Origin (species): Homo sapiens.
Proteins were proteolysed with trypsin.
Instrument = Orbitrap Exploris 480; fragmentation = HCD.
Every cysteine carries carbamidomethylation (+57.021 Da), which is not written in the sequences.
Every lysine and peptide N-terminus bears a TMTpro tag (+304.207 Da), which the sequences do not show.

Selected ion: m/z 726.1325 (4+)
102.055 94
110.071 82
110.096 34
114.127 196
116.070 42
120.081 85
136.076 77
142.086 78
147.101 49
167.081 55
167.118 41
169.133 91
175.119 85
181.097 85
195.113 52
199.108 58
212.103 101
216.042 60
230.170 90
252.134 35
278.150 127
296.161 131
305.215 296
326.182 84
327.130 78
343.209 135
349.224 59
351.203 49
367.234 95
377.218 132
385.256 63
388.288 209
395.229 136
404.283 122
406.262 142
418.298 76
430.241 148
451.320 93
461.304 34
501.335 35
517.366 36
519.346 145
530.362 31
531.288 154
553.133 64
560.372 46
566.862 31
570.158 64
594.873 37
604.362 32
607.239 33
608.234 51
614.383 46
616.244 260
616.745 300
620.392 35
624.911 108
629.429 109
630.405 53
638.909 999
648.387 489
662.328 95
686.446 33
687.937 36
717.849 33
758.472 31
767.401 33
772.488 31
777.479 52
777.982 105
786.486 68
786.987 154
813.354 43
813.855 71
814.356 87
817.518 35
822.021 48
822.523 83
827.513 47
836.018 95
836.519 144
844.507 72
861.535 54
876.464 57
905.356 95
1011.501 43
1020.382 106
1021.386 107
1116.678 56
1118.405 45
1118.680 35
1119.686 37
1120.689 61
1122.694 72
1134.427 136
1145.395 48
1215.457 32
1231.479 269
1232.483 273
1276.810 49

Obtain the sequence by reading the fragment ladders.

Precursor: m/z 726.1325; charge: 4+; neutral mass: 2900.501 Da.

Start at 19.018 (water plus a proton) and follow the y series from the C-terminus:
y1 175.119: +156.101 = R
y3 343.209: +168.090 = a mass that would fit A + P
y4 430.241: +87.032 = S
y5 531.288: +101.047 = T
y6 662.328: +131.040 = M
y7 905.356: +243.028 = Y(+79.97)
y8 1020.382: +115.026 = D
y9 1134.427: +114.045 = N
y10 1231.479: +97.052 = P
Intact peptide (MH+) less the final y ion: 1670.03 = an unassigned stretch

b ladder as read from the N-terminus, with a proton (1.007) as the base:
b1 406.262: +405.255 = T with the terminal +304.21
b2 519.346: +113.084 = L/I
b3 648.387: +129.041 = E
b5 844.507: +196.120 = a mass that would fit P + V
b6 1276.810: +432.303 = K(+304.21)

Given the precursor mass, the b ion at 1276.810 and the y ion at 1231.479 break bonds that are 394.23 apart: an unassigned stretch

These singly charged ions give only part of the sequence: TLE{196.120}K{394.23}PNDY[Phospho]MTS{168.090}R. Any L could be I.

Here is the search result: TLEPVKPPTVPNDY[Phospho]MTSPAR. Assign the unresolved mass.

PV accounts for the 196.120 gap (calc. 196.121).
PPTV accounts for the 394.23 gap (calc. 394.222).
PA accounts for the 168.090 gap (calc. 168.090).
Total: 2900.500 Da calculated, 2900.501 Da from the precursor.

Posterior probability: 99%
Peaks accounted for:
| m/z | ion |
|---|---|
| 175.119 | y1 |
| 343.209 | y3 |
| 430.241 | y4 |
| 531.288 | y5 |
| 662.328 | y6 |
| 905.356 | y7 |
| 1020.382 | y8 |
| 1134.427 | y9 |
| 1231.479 | y10 |
| 616.244 | y10(2+) |
| 813.354 | y14(2+) |
| 406.262 | b1 |
| 519.346 | b2 |
| 648.387 | b3 |
| 844.507 | b5 |
| 1276.810 | b6 |
| 638.909 | b6(2+) |
| 786.486 | b9(2+) |
| 836.018 | b10(2+) |
| 326.182 | y3-NH3 |
| 607.239 | y10-H2O(2+) |
| 501.335 | b2-H2O |
| 777.479 | b9-H2O(2+) |
| 827.513 | b10-NH3(2+) |
| 620.392 | a3 |
| 167.118 | int. PP-CO |
| 181.097 | int. PT-H2O |
| 195.113 | int. PP |
| 199.108 | int. PT |
| 212.103 | int. PN |
| 278.150 | int. PPT-H2O |
| 296.161 | int. PPT |
| 327.130 | int. PND |
| 395.229 | int. PPTV |
| 530.362 | int. KP |
| 570.158 | int. PNDY[Phospho] |
| 629.429 | int. PVK |
| 758.472 | int. EPVK |
| 102.055 | immonium E |
| 136.076 | immonium Y |
| 216.042 | immonium Y(ph) |
| 305.215 | intact tag |
| 616.745 | y10(2+) iso1 |
| 813.855 | y14(2+) iso1 |
| 814.356 | y14(2+) iso2 |
| 836.519 | b10(2+) iso1 |
| 1021.386 | y8 iso1 |
| 1232.483 | y10 iso1 |